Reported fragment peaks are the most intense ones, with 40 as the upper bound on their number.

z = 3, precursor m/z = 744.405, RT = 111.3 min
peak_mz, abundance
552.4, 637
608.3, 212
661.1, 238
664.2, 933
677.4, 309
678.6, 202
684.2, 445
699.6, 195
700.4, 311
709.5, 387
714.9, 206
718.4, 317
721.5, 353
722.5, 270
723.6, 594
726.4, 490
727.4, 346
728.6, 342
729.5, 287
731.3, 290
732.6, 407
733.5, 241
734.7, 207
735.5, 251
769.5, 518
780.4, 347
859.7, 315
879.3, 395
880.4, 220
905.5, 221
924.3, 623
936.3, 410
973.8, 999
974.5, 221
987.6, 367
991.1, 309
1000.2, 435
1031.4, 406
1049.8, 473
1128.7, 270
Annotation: 608.3 [y6], 721.5 [y7 +L], 552.4 [y11^2+], 859.7 [y16^2+], 924.3 [y17^2+ +E], 973.8 [y18^2+ +V], 1031.4 [y19^2+ +D], 1128.7 [b9], 699.6 [b12^2+ +PDG]
Top candidate: [Carbamidomethyl]-LDVEFKPLEPDGILLFSGGK
Probability: 40%

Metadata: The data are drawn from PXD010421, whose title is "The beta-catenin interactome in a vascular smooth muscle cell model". The biological material was derived from Rattus norvegicus. Sample conditions: strain: A10 (ATCC CRL-1476); material: aortic vascular smooth muscle cells; medium: high glucose DMEM with 10% fetal bovine serum; treatment: rabbit serum control pull-down; extract: immunoprecipitate eluate. Proteolytic enzyme: trypsin. For these measurements the instrument was LTQ Orbitrap Elite and fragmentation was done by CID. Fragment masses are of low resolution, good to about 0.5 m/z.